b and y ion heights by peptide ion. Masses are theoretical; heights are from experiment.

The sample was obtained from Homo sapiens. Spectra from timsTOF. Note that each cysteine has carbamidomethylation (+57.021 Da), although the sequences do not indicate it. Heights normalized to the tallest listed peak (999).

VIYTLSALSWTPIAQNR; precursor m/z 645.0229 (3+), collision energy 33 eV
349.7008 374 y6++
376.2231 161 b3
417.2205 245 y3
477.2708 251 b4
488.2576 316 y4
590.3548 131 b5
601.3416 84 y5
698.3944 999 y6
799.4421 125 y7
861.5081 109 b8
985.5214 96 y8
1072.5535 197 y9
1256.6746 151 y11
1343.7067 72 y12

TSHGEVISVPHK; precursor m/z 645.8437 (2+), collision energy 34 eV
284.1717 477 y2
326.1459 630 b3
381.2245 568 y3
383.1674 307 b4
480.2929 261 y4
512.2100 999 b5
567.3250 704 y5
611.2784 250 b6
680.4090 221 y6
724.3624 676 b7
779.4774 352 y7
811.3945 431 b8
908.5200 449 y8
910.4629 278 b9
965.5414 318 y9
1007.5156 255 b10
1102.6003 375 y10
1144.5746 340 b11
1189.6324 823 y11

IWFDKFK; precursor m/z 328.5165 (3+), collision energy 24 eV
147.5943 188 y2++
294.1812 999 y2
422.2762 862 y3
537.3031 393 y4
684.3715 290 y5

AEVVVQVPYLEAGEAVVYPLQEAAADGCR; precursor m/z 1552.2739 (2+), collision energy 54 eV
507.1980 697 y4
725.4192 627 b7
1098.6194 360 b10
1187.5474 627 y11
1227.6620 999 b11

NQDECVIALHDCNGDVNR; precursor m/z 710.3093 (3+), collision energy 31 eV
243.1088 373 b2
289.1619 128 y2
358.1357 319 b3
388.2303 243 y3
487.1783 354 b4
543.7227 568 y9++
560.2787 211 y5
600.2647 326 y10++
635.7833 836 y11++
648.2879 128 b11++
674.3217 239 y6
692.3253 721 y12++
728.3032 140 b12++
741.8596 220 y13++
746.2774 306 b6
821.8749 437 y14++
834.3523 348 y7
859.3615 313 b7
886.3962 409 y15++
943.9096 999 y16++
949.3792 140 y8
1007.9389 131 y17++
1043.4827 287 b9
1086.4381 297 y9
1199.5222 220 y10
1270.5593 223 y11

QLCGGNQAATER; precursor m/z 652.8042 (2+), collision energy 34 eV
304.1616 548 y2
402.1806 403 b3
405.2092 548 y3
459.2020 301 b4
476.2463 333 y4
516.2235 290 b5
547.2834 999 y5
675.3420 709 y6
789.3849 719 y7
829.3621 188 b8
846.4064 317 y8
903.4279 354 y9
1063.4585 709 y10

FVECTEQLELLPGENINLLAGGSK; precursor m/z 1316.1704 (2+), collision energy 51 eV
419.2249 999 y5
536.2173 452 b4
759.4359 487 y8
894.3662 487 b7
986.5629 434 y10
1007.4503 808 b8
1136.4928 400 b9
1172.6270 287 y12
1249.5769 504 b10
1269.6797 739 y13
1362.6610 278 b11
1382.7638 304 y14
1495.8479 408 y15
1624.8905 599 y16

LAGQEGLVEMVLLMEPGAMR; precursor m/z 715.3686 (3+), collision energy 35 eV
531.2708 899 y5
660.3134 999 y6
768.4250 588 b8
791.3539 999 y7
904.4379 799 y8
1017.5220 455 y9
1028.5081 455 b10

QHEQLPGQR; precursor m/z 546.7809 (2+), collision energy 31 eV
266.1248 136 b2
636.3100 26 b5
733.3628 15 b6
827.4370 999 y7
918.4428 14 b8
964.4959 22 y8

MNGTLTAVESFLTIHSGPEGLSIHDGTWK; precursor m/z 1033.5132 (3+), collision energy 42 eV
246.0907 232 b2
303.1122 478 b3
404.1598 434 b4
517.2439 591 b5
618.2916 276 b6
670.3357 609 y12++
689.3287 679 b7
698.8464 999 y13++
788.3971 641 b8
810.8919 509 y15++
867.4339 465 y16++
917.4397 339 b9
917.9578 289 y17++
974.4998 484 y18++
1004.4717 289 b10
1048.0341 666 y19++
1078.5382 320 b21++
1091.5500 390 y20++
1122.0543 490 b22++
1156.0713 986 y21++
1205.6055 641 y22++
1241.1240 628 y23++
1242.6113 232 y11
1291.6479 308 y24++
1348.1899 766 y25++
1365.6719 459 b13
1396.6855 509 y13
1427.2245 364 y27++
1483.7175 308 y14
1484.2460 584 y28++

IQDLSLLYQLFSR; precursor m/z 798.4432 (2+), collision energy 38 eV
242.1499 230 b2
262.1510 254 y2
357.1768 885 b3
409.2194 139 y3
470.2609 205 b4
522.3035 213 y4
557.2930 244 b5
650.3621 598 y5
670.3770 337 b6
783.4611 199 b7
813.4254 999 y6
926.5094 782 y7
946.5244 74 b8
1039.5935 211 y8
1074.5830 120 b9
1126.6255 544 y9
1187.6670 139 b10
1239.7096 221 y10
1354.7366 174 y11

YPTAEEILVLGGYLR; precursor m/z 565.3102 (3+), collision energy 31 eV
339.7003 557 y6++
433.2082 254 b4
508.2878 999 y4
562.2507 412 b5
565.3093 720 y5
678.3933 666 y6
691.2933 630 b6
777.4617 454 y7
804.3774 630 b7
890.5458 418 y8
917.4615 497 b8